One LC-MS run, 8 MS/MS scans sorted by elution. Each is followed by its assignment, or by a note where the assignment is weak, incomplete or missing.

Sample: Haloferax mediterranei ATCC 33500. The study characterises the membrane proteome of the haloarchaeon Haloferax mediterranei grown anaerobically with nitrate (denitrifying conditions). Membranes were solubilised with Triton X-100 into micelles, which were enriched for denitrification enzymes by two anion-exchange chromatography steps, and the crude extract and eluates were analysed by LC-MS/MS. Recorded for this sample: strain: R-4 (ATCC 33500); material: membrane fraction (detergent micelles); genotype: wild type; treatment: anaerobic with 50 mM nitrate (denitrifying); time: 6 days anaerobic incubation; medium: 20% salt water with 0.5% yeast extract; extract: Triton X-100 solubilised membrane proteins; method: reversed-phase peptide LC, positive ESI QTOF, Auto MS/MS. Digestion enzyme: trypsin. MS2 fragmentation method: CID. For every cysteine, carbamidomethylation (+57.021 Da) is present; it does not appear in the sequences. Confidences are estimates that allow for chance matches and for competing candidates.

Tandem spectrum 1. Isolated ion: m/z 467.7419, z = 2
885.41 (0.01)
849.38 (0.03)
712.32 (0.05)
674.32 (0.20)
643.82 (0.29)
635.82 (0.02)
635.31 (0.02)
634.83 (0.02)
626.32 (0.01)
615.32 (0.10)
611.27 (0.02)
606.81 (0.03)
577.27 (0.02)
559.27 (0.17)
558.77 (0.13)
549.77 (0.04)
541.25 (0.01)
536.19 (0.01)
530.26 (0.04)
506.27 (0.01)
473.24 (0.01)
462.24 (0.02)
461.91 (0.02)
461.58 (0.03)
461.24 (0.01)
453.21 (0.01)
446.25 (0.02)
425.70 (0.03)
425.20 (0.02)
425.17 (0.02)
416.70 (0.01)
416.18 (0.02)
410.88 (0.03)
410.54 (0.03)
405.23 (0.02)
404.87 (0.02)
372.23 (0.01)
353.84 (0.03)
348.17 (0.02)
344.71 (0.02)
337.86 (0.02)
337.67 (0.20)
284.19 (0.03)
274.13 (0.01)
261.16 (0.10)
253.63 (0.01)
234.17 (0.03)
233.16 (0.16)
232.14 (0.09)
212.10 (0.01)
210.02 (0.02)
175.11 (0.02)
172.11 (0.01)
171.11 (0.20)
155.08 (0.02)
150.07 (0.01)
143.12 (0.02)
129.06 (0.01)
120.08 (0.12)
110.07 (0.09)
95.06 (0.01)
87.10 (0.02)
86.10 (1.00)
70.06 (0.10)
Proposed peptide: FLPDTWR (likely)
Annotated peaks: 70.06: imm P; 86.10: imm L/I; 87.10: imm L/I M+1; 120.08: imm F; 175.11: y1; 233.16: a2; 261.16: b2; 337.67: y5(2+); 462.24: y3; 473.24: b4; 577.27: y4; 674.32: y5
Looks chimeric with: LGLGPLHTTYDGR [z=3] - 171.11: b2; 232.14: y2; 284.19: b3; 611.27: y5; 712.32: y6; 849.38: y7

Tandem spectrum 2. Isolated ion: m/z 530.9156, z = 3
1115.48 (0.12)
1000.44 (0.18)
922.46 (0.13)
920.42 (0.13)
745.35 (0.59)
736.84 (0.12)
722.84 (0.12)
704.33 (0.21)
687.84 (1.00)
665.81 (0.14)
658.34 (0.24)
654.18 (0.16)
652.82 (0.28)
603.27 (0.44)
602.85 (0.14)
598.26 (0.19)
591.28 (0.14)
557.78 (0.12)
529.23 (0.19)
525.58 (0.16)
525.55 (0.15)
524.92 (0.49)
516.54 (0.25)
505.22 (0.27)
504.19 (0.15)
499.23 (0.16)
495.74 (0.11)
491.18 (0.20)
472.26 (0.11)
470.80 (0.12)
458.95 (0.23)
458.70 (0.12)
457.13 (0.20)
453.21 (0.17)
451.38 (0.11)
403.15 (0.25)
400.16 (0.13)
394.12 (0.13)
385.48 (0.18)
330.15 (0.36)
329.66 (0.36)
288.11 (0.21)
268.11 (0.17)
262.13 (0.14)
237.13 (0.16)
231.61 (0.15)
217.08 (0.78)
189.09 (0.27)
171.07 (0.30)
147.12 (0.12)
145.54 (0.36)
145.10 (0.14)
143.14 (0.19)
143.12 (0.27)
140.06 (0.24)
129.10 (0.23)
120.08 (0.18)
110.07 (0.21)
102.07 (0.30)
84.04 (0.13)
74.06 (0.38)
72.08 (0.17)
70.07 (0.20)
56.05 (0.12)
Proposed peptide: TDAVFHDFPGELDK (very likely)
Explained intensity: 39%
Taxon: Haloferax mediterranei
Annotated peaks: 70.07: imm P; 72.08: imm V; 74.06: y1(2+); 84.04: imm E-H2O; 110.07: imm H; 120.08: imm F; 129.10: y1-H2O; 189.09: a2; 217.08: b2; 288.11: b3; 400.16: FHD internal; 499.23: VFHD internal; 524.92: precursor-H2O(3+); 658.34: y6; 687.84: y12(2+); 736.84: y13-NH3(2+); 745.35: y13(2+); 920.42: y8

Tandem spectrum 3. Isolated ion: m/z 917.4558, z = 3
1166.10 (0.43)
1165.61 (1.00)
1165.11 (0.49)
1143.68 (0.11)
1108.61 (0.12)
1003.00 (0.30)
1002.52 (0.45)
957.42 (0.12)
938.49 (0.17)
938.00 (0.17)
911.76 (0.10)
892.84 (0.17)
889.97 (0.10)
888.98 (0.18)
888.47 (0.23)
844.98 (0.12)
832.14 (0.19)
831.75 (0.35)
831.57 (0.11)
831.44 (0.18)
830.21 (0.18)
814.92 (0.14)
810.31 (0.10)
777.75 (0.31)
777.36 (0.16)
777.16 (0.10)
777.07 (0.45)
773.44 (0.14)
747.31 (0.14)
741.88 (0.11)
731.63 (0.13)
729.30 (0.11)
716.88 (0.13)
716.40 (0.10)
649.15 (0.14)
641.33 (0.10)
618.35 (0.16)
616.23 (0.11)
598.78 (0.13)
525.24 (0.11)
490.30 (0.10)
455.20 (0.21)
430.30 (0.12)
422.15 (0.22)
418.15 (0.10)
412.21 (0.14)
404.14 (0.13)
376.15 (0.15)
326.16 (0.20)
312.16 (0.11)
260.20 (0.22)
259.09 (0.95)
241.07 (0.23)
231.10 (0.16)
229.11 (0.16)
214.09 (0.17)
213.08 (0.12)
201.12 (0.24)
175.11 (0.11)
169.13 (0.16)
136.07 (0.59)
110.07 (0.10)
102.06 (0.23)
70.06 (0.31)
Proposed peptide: EEYPDIEVTENPVAGGAGQNLHAVIK (very likely)
Explained intensity: 49%
Taxon: Haloferax mediterranei
Annotated peaks: 102.06: a1; 110.07: imm H; 136.07: imm Y; 231.10: a2; 259.09: b2; 260.20: y2; 376.15: YPD internal; 404.14: b3-H2O; 422.15: b3; 430.30: y4; 616.23: b5-H2O; 618.35: y13(2+); 716.40: y15(2+); 729.30: b6-H2O; 747.31: b6; 773.44: y16(2+); 777.07: y23(3+); 888.47: y18(2+); 938.00: y19(2+); 957.42: b8-H2O; 1002.52: y20(2+); 1165.11: y23(2+); 1165.61: y23(2+) M+1

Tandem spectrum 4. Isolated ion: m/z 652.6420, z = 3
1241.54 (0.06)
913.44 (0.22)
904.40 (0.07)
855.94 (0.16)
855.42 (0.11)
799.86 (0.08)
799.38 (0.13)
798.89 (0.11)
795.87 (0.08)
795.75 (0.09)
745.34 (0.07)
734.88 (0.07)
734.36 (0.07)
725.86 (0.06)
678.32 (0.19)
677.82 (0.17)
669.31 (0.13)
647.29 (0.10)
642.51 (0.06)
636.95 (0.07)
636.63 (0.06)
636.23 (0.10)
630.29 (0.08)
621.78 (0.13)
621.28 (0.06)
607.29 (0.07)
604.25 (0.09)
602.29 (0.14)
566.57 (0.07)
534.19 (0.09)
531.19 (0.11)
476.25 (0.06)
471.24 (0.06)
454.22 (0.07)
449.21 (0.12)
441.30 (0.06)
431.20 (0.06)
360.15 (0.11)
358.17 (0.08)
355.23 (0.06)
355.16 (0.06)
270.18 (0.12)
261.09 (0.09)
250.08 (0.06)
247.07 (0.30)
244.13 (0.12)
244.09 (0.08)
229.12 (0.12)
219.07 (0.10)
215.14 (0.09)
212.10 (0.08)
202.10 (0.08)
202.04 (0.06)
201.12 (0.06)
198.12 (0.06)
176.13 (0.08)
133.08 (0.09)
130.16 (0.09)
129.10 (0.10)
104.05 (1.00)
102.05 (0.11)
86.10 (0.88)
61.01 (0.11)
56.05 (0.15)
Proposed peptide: MDIEIISEEENPMLHR (very likely)
Explained intensity: 54%
Taxon: Haloferax mediterranei
Annotated peaks: 86.10: imm L/I; 102.05: imm E; 104.05: imm M; 201.12: IS internal; 212.10: NP internal; 219.07: a2; 229.12: DI internal; 244.09: EN internal; 247.07: b2; 360.15: b3; 471.24: DIEI internal; 602.29: b5; 621.28: y10(2+); 669.31: y11-NH3(2+); 677.82: y11(2+); 678.32: y11(2+) M+1; 725.86: y12-NH3(2+); 734.36: y12(2+); 798.89: y13(2+); 855.42: y14(2+); 913.44: b8-H2O; 1241.54: y10

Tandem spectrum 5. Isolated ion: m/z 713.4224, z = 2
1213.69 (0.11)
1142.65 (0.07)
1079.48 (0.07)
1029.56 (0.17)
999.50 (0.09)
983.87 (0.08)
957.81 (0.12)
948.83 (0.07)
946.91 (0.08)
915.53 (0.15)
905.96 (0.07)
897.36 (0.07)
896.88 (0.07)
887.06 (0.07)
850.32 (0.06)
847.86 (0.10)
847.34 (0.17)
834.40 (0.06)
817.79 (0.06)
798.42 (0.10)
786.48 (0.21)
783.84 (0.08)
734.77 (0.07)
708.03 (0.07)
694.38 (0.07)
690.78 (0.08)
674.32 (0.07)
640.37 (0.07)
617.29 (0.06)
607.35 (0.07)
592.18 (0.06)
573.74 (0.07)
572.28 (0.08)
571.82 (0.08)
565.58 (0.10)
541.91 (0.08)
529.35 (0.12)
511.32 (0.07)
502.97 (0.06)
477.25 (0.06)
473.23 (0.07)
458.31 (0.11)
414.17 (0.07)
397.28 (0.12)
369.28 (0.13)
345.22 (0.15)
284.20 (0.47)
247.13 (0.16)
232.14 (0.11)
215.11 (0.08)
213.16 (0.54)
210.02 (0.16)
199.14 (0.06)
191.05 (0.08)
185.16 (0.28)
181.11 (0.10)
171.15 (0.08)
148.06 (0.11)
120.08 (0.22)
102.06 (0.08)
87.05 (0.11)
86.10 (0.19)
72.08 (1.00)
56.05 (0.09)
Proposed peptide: VIALNESAVAILGR (near certain)
Explained intensity: 54%
Annotated peaks: 72.08: imm V; 86.10: imm L/I; 87.05: imm N; 185.16: a2; 213.16: b2; 232.14: y2; 284.20: b3; 345.22: y3; 397.28: b4; 458.31: y4; 511.32: b5; 529.35: y5; 571.82: y11(2+); 607.35: y12(2+); 640.37: b6; 786.48: y8; 798.42: b8; 915.53: y9; 1029.56: y10; 1142.65: y11; 1213.69: y12

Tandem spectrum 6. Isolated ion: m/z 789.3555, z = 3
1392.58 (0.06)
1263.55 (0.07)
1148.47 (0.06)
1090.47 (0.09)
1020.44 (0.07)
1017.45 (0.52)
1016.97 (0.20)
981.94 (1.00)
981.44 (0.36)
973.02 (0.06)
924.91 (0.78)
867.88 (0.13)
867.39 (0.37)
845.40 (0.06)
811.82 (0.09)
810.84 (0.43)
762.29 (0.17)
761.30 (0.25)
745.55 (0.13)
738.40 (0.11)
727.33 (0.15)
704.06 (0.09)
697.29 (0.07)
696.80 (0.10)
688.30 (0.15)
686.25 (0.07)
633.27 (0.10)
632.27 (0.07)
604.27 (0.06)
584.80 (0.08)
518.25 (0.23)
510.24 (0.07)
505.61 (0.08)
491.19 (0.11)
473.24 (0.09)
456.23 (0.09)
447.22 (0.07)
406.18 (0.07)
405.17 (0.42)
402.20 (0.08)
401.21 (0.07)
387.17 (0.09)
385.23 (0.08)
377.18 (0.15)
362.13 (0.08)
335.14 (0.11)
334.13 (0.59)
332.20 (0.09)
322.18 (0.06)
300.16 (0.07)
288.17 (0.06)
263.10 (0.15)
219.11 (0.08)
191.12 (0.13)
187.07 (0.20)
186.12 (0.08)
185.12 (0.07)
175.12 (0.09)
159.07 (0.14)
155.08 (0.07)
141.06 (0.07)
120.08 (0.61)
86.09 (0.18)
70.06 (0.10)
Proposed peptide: ADFALDLVEEGGEHEMSDVFR (near certain)
Explained intensity: 56%
Taxon: Haloferax mediterranei
Annotated peaks: 86.09: imm L/I; 120.08: imm F; 159.07: a2; 175.12: y1; 187.07: b2; 219.11: FA internal; 263.10: DF internal; 322.18: y2; 334.13: b3; 387.17: b4-H2O; 405.17: b4; 447.22: DFAL internal; 518.25: b5; 632.27: y11(2+); 633.27: b6; 696.80: y12(2+); 727.33: y19(3+); 761.30: y13(2+); 810.84: y14(2+); 867.39: y15(2+); 924.91: y16(2+); 981.44: y17(2+); 1016.97: y18(2+); 1020.44: y8; 1263.55: y11; 1392.58: y12

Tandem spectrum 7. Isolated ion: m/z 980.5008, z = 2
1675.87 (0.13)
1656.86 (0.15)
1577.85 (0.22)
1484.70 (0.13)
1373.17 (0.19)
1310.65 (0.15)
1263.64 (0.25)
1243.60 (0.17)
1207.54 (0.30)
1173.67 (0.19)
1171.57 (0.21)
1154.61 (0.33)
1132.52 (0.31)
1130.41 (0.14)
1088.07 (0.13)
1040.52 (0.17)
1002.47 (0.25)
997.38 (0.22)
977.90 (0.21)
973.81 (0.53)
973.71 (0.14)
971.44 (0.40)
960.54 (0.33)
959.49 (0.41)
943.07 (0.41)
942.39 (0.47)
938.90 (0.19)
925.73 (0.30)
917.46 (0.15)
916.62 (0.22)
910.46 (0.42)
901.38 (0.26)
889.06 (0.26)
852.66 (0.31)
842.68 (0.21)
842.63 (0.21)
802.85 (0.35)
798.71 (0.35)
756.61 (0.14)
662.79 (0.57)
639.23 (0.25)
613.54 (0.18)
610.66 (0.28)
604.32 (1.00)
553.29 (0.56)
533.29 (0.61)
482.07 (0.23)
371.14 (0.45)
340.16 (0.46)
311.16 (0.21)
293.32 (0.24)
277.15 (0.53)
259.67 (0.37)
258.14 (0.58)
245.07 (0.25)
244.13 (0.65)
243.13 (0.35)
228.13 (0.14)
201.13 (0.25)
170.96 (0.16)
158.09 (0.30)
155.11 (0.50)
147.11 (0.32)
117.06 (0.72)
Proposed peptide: (-17.03)-QRDFGSLVDELLAGSIEK (very likely)
Explained intensity: 16%
Taxon: Haloferax mediterranei
Annotated peaks: 147.11: y1; 258.14: y2-H2O; 533.29: y5; 604.32: y6; 1243.60: b11; 1484.70: b14; 1577.85: y15; 1675.87: y16-NH3

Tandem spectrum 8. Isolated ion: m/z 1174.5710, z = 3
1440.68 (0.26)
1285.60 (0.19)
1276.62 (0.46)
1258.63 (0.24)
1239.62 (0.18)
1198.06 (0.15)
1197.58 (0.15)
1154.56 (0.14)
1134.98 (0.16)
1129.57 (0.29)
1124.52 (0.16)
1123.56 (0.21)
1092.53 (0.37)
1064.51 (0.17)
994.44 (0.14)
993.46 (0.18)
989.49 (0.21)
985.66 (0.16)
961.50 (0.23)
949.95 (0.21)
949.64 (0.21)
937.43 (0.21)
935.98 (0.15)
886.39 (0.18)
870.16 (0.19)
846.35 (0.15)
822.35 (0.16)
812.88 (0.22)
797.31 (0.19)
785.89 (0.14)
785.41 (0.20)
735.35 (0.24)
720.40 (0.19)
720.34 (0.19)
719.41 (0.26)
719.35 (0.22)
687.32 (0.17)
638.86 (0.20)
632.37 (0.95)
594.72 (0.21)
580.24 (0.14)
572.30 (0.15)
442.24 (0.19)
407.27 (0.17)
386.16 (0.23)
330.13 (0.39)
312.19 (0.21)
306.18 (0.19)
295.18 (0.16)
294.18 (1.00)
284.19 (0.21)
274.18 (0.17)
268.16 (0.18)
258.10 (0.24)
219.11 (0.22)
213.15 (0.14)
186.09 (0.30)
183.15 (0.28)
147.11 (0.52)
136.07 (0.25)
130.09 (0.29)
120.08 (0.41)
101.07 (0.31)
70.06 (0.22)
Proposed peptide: IVATGTEGGTELFPITYFGQEAFMNQSPQLFK (very likely)
Explained intensity: 45%
Taxon: Haloferax mediterranei
Annotated peaks: 70.06: imm P; 101.07: imm Q; 120.08: imm F; 130.09: y1-NH3; 136.07: imm Y; 147.11: y1; 284.19: b3; 294.18: y2; 407.27: y3; 632.37: y5; 719.41: y6; 720.34: y12(2+); 812.88: y14(2+); 961.50: y8; 1092.53: y9; 1123.56: y19(2+); 1129.57: b12; 1239.62: y10; 1258.63: b13-H2O; 1276.62: b13